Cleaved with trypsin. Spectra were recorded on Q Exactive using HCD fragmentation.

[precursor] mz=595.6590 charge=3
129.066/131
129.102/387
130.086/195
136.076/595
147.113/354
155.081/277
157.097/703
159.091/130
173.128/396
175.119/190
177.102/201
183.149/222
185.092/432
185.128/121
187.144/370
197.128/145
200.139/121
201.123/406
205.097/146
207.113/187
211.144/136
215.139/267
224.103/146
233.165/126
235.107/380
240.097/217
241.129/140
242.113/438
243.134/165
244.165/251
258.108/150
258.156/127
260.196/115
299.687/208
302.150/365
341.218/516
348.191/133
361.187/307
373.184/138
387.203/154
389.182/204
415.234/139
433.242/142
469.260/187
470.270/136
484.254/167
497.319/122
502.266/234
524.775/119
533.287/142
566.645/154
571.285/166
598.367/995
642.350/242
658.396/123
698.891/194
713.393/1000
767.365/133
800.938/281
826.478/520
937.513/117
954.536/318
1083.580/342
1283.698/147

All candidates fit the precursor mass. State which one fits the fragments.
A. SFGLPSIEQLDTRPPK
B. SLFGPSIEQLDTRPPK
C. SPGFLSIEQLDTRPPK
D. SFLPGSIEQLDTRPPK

C.

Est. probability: 99%
Annotated peaks: 129.10 [y1-H2O], 130.09 [y1-NH3], 147.11 [y1], 155.08 [PG internal], 157.10 [a2], 173.13 [LS-CO internal], 177.10 [GF-CO internal], 185.09 [b2], 201.12 [LS internal], 205.10 [GF internal], 215.14 [IE-CO internal], 224.10 [b3-H2O], 240.10 [EQ-H2O internal], 242.11 [b3], 243.13 [IE internal], 244.17 [y2], 258.11 [EQ internal], 258.16 [TR internal], 299.69 [y5 2+], 302.15 [PGF internal], 341.22 [y3], 348.19 [y6-H2O 2+], 361.19 [a4], 373.18 [DTR internal], 389.18 [b4], 415.23 [PGFL internal], 469.26 [y8-NH3 2+], 484.25 [b5-H2O], 497.32 [y4], 502.27 [b5], 533.29 [y9-H2O 2+], 566.65 [y15 3+], 571.29 [b6-H2O], 598.37 [y5], 642.35 [y11 2+], 698.89 [y12 2+], 713.39 [y6], 800.94 [y14 2+], 826.48 [y7], 937.51 [y8-NH3], 954.54 [y8], 1083.58 [y9], 1283.70 [y11]